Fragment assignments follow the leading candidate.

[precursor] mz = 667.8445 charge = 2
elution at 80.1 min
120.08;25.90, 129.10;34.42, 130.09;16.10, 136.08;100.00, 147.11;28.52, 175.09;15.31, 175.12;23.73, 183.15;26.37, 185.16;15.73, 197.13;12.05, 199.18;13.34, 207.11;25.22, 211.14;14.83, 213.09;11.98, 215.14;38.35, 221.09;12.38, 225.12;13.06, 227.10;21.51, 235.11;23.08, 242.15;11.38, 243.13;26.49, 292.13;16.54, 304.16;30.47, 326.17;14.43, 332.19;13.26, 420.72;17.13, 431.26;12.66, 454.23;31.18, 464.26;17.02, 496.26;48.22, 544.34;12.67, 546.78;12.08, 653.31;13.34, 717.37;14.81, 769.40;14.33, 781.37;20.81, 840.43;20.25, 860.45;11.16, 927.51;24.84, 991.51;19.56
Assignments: y1 175.12 | a2 215.14 | b2-H2O 225.12 | b2 243.13 | b3-H2O 326.17 | y8-CH4SO²⁺ 464.26 | y8²⁺ 496.26 | y9²⁺ 546.78 | y5 653.31 | y6-CH4SO 717.37 | y6 781.37 | y8-CH4SO 927.51 | y8 991.51
Match: ELTPLQAM[Oxidation]M[Oxidation]LR
Confidence in the match: 99%
Theoretical neutral mass: 1333.6734 Da
Explained intensity: 33%
Backbone bonds with an ion: 5 of 10
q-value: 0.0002
Protein match: WW domain-binding protein 11 (WBP11, Q9Y2W2)
Organism: Homo sapiens
Observed mass: 1333.674 Da

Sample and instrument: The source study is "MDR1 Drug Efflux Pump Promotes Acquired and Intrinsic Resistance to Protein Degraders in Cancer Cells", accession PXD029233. Species of origin: Homo sapiens. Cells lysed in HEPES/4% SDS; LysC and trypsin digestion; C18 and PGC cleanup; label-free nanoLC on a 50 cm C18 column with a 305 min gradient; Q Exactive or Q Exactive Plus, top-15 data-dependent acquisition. The sample: strain: SUM159; material: cancer cells; resistance: MZ1-resistant; extract: total proteome. The protease here was trypsin. Fragmentation by HCD.